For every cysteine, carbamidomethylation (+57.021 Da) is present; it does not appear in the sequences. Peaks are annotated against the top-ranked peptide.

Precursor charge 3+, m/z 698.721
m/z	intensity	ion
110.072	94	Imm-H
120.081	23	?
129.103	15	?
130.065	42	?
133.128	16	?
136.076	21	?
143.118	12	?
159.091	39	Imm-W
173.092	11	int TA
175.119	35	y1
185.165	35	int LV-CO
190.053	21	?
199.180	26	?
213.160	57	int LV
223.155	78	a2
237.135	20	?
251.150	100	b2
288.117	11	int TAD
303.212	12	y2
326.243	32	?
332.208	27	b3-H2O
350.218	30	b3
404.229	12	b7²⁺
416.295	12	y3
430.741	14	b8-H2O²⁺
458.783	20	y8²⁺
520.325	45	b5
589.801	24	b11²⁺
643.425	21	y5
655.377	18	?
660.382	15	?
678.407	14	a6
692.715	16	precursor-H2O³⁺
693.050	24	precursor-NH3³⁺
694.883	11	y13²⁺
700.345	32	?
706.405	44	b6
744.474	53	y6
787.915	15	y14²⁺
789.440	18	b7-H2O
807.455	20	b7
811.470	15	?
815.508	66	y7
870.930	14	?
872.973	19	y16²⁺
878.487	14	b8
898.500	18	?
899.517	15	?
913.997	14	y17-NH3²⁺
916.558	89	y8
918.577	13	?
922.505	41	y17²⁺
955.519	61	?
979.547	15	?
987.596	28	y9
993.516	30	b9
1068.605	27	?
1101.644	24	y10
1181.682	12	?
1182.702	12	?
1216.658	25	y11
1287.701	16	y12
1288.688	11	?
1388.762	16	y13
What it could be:
1) HLVGLWTADNATATNLLKR: 0.99
Mods: none; Theoretical neutral mass: 2093.1382 Da; Share of listed intensity explained: 72%; Protein: DnaJ homolog subfamily C member 13 (DNAJC13, O75165); Residues: 636-654; Protein's organism: Homo sapiens; Observed mass: 2093.141 Da

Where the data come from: Taxon: Homo sapiens. Proteins were subjected to digestion with trypsin. Fragmented using HCD.